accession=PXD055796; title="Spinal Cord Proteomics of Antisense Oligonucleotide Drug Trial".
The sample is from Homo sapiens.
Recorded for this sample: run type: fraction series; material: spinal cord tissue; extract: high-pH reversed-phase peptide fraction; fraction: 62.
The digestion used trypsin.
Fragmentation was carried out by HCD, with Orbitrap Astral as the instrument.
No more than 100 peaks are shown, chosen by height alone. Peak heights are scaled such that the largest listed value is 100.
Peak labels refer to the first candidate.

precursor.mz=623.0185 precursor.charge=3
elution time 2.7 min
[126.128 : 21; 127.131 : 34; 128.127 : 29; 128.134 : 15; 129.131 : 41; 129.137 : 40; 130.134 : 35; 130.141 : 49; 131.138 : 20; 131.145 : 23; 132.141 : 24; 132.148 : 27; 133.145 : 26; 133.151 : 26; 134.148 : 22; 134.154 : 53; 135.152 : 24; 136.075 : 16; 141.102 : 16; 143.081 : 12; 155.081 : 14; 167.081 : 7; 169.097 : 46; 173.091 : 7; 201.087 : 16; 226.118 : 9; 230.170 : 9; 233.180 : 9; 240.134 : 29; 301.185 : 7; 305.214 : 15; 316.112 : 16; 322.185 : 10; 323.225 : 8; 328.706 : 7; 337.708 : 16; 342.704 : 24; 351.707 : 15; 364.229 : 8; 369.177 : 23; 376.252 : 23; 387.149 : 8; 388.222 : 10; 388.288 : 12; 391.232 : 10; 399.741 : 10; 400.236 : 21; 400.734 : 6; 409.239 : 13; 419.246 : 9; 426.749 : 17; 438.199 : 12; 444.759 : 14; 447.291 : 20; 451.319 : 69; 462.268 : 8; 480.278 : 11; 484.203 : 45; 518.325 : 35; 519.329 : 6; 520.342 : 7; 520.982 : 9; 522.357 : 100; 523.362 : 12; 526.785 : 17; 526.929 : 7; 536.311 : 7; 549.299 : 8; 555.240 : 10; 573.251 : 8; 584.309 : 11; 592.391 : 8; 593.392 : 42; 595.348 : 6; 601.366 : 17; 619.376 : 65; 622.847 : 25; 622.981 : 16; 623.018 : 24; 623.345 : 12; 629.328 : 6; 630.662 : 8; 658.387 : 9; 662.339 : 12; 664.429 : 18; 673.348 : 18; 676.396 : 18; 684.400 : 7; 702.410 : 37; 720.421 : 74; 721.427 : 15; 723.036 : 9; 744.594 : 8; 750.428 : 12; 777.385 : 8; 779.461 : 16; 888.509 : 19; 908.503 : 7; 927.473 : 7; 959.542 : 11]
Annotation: 451.319 y1 +K(+304.21), 522.357 y2 +A, 593.392 y3 +A, 664.429 y4 +A, 779.461 y5 +D, 908.503 y6 +E, 376.252 b1 +(+304.21)-A, 447.291 b2 +A, 518.325 b3 +A, 619.376 b4 +T, 720.421 b5 +T, 888.509 b7 +PA, 959.542 b8 +A, 601.366 b4-H2O, 702.410 b5-H2O, 623.018 parent+++, 240.134 int. PAA, 316.112 int. AED, 369.177 int. PAAE, 387.149 int. AAED, 484.203 int. PAAED, 555.240 int. PAAEDA, 305.214 tag ion, 126.128 reporter, 127.131 reporter, 128.127 reporter, 128.134 reporter, 129.131 reporter, 129.137 reporter, 130.134 reporter, 130.141 reporter, 131.138 reporter, 131.145 reporter, 132.141 reporter, 132.148 reporter, 133.145 reporter, 133.151 reporter, 134.148 reporter, 134.154 reporter, 135.152 reporter, 519.329 b3 iso1, 523.362 y2 iso1, 721.427 b5 iso1
Putative peptide: (+304.21)-AAATTPAAEDAAAK(+304.21)
ID confidence: 99%
Alternatives: none close
Chemical formula: C68[13C]14H137N17[15N]4O27
Monoisotopic mass: 1866.0344 Da
Error: -0.4 ppm
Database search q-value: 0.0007
Source protein: Neuromodulin (GAP43, P17677)
Protein positions: 177-190
Cleavage: one end was not made by the enzyme